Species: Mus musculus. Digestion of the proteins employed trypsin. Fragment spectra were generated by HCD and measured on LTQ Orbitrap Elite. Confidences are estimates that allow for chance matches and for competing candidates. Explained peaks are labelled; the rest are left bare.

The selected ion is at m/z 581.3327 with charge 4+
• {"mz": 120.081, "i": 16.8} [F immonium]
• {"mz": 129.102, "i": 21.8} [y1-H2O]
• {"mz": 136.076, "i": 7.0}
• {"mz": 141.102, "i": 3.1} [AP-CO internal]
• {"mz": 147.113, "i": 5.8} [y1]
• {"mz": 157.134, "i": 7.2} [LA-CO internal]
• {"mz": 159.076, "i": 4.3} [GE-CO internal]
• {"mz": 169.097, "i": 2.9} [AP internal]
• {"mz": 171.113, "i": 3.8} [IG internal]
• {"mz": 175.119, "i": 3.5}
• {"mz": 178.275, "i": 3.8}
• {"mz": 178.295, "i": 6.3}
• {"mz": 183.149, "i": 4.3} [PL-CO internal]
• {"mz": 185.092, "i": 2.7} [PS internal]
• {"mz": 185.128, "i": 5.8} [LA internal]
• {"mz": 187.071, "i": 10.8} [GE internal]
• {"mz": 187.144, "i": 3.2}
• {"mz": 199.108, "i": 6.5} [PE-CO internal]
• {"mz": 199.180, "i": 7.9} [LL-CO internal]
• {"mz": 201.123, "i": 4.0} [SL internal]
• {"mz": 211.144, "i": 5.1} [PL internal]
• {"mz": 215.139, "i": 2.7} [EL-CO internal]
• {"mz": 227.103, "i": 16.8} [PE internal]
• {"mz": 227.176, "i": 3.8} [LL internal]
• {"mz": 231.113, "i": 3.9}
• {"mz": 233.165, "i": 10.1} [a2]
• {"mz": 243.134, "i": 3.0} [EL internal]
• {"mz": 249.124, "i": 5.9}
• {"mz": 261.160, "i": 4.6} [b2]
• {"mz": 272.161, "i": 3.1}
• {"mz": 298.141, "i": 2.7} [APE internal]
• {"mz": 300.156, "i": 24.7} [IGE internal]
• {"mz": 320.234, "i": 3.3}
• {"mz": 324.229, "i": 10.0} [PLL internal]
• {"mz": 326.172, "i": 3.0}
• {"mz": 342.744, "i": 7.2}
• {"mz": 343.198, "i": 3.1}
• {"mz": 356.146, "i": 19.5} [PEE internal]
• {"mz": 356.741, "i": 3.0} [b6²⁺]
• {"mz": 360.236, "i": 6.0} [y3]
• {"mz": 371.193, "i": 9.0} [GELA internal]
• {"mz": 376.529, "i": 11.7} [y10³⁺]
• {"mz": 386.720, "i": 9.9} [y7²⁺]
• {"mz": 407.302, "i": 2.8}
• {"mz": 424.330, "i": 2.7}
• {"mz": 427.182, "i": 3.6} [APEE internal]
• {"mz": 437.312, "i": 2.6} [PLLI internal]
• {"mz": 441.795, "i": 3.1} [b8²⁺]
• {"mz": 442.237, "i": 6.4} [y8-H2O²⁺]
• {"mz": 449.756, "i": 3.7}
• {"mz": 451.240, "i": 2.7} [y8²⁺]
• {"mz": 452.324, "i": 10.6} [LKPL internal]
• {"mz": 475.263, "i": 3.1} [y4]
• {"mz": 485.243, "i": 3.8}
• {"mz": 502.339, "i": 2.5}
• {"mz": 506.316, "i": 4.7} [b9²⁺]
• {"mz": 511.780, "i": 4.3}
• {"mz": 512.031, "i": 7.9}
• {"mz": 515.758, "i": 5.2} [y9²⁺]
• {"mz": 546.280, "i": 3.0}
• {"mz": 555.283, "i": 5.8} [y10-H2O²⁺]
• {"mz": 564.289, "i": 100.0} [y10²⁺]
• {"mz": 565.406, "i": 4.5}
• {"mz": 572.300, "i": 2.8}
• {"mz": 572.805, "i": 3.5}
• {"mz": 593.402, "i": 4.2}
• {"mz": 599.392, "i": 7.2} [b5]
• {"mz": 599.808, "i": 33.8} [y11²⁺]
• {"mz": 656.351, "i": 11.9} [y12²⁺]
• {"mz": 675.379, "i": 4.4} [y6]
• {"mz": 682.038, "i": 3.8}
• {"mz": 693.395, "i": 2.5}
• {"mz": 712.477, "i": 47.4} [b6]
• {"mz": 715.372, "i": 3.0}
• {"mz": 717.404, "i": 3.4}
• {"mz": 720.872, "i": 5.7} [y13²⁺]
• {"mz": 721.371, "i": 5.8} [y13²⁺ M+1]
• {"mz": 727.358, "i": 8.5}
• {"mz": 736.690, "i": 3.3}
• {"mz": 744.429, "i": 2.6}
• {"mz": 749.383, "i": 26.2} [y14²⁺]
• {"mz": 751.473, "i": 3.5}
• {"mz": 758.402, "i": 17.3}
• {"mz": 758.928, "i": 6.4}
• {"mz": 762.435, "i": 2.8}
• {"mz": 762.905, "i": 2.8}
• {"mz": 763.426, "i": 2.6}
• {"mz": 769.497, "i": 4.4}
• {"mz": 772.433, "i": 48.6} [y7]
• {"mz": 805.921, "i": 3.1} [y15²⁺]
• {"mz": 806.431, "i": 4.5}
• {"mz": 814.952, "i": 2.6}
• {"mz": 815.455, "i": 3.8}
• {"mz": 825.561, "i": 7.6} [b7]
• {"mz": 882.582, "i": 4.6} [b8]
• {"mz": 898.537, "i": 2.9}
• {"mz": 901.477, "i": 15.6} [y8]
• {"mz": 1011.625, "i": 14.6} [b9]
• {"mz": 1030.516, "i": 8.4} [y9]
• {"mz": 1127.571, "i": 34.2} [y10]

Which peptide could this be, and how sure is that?
#1 FLKPLLIGELAPEEPSLDRGK (high)

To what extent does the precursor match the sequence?
theoretical_mz=581.3321; error=+1.0 ppm.

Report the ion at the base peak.
Peak m/z 564.289 -> y10²⁺: the last 10 residues (PEEPSLDRGK), charge 2+.

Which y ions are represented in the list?
y1, y3, y4, y6, y7, y8, y9, y10, y11, y12, y13, y14 and y15.

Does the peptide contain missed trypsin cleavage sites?
1, on the C-terminal side of R19.